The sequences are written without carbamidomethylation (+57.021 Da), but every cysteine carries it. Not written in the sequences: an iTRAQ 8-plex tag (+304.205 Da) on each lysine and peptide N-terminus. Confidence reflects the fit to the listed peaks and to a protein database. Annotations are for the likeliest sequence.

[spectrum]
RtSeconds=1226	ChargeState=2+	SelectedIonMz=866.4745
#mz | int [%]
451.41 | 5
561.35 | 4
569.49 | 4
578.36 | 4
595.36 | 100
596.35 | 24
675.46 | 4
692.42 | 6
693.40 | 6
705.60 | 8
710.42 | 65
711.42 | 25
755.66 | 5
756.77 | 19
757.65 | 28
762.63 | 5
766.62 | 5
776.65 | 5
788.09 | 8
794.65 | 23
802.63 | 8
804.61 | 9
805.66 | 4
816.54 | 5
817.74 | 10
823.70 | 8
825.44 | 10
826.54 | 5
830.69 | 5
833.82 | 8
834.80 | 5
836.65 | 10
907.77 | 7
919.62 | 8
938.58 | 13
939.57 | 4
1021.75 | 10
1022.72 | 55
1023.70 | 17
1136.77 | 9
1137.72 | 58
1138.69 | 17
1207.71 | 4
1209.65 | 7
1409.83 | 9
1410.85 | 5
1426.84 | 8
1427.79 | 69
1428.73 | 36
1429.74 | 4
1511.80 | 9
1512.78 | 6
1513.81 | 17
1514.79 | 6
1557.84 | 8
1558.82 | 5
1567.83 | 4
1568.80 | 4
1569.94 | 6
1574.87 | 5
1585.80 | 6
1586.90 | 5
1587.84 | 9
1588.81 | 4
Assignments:
m/z 595.36: y(4)
m/z 710.42: y(5) +D
m/z 825.44: y(6) +D
m/z 938.58: y(7) +L
m/z 794.65: b(2) +GK
m/z 907.77: b(3) +L
m/z 1022.72: b(4) +D
m/z 1137.72: b(5) +D
m/z 1557.84: b(8) +YQE
m/z 578.36: y(4)-NH3
m/z 692.42: y(5)-H2O
m/z 776.65: b(2)-H2O
m/z 766.62: a(2)
m/z 596.35: y(4) iso1
m/z 711.42: y(5) iso1
m/z 826.54: y(6) iso1
m/z 939.57: y(7) iso1
m/z 1023.70: b(4) iso1
m/z 1138.69: b(5) iso1
m/z 1558.82: b(8) iso1
Shortlist:
1. GKLDDYQER, probability 99%
Molecular formula: C61[13C]14H122N20[15N]2O24 | Calculated mass: 1730.9413 Da | Precursor mass error: -3.9 ppm | Intensity explained: 52% | Measured neutral mass: 1730.934 Da | Stretches of unproven order: G1-K2, Y6-E8

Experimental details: Sample: Rattus rattus. The sample: material: INS-1E insulinoma cells; strain: INS-1E. Digestion protease: trypsin. Mass spectrometer LTQ Orbitrap Velos, fragmentation CID. Expect fragment mass errors of up to 0.5 m/z.